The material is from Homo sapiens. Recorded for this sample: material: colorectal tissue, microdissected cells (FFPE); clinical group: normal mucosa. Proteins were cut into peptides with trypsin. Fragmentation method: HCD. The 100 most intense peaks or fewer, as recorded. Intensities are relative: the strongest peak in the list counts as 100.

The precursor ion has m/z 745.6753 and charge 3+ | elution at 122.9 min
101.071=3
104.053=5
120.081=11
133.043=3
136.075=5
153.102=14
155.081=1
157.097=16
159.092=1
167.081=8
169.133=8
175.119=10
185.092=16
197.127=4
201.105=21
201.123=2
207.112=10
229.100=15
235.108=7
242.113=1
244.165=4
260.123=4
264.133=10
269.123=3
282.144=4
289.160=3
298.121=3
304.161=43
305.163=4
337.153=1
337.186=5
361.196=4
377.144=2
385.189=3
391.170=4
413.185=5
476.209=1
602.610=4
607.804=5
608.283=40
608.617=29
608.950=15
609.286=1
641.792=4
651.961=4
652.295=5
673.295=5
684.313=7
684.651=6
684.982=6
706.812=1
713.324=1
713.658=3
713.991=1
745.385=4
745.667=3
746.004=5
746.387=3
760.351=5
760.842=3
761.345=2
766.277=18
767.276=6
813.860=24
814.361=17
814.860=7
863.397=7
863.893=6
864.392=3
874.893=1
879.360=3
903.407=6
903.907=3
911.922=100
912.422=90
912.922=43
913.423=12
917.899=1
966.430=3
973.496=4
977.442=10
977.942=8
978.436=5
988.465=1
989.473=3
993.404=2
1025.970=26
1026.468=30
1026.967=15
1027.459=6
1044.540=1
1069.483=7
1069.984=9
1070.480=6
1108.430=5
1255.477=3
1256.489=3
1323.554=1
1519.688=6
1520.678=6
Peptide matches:
1. PSPMPVSQEC(cam)FETLRGDER, probability 99%
Modified residues: carbamidomethylation on C10 | Calculated mass: 2234.0096 Da | Mass error: -2.5 ppm | Explained intensity: 71% | Backbone bonds with an ion: 10 of 18 | Organism: Homo sapiens | Neutral mass: 2234.004 Da | Residues whose order the peaks leave open: S7-E9, C10-R15, G16-D17
Fragment assignments: 911.922 = y15²⁺ | 912.422 = y15²⁺ isotope | 304.161 = y2 | 912.922 = y15²⁺ 2nd isotope | 1026.468 = y17²⁺ isotope | 1025.970 = y17²⁺ | 813.860 = y13²⁺ | 201.105 = int(PM-CO) | 814.361 = y13²⁺ isotope | 185.092 = b2 | 157.097 = a2 | 1026.967 = y17²⁺ 2nd isotope | 229.100 = int(PM) | 913.423 = y15²⁺ 3rd isotope | 120.081 = imm. F | 977.442 = y16²⁺ | 175.119 = y1 | 264.133 = b3-H2O | 1069.984 = y18²⁺ isotope | 977.942 = y16²⁺ isotope | 169.133 = int(PV-CO) | 167.081 = b2-H2O | 863.397 = y14²⁺ | 684.313 = y17³⁺ | 1069.483 = y18²⁺ | 814.860 = y13²⁺ 2nd isotope | 863.893 = y14²⁺ isotope | 903.407 = y15-NH3²⁺ | 684.651 = y17³⁺ isotope | 684.982 = y17³⁺ 2nd isotope | 1070.480 = y18²⁺ 2nd isotope | 652.295 = y16³⁺ isotope | 413.185 = b4 | 104.053 = imm. M | 978.436 = y16²⁺ 2nd isotope | 282.144 = b3 | 197.127 = int(PV) | 651.961 = y16³⁺ | 641.792 = y10²⁺ | 305.163 = y2 isotope | 966.430 = b17²⁺ | 101.071 = imm. Q | 903.907 = y15-NH3²⁺ isotope | 864.392 = y14²⁺ 2nd isotope | 385.189 = a4 | 133.043 = imm. C(cam) | 713.658 = y18³⁺ isotope | 713.991 = y18³⁺ 2nd isotope | 713.324 = y18³⁺ | 476.209 = y4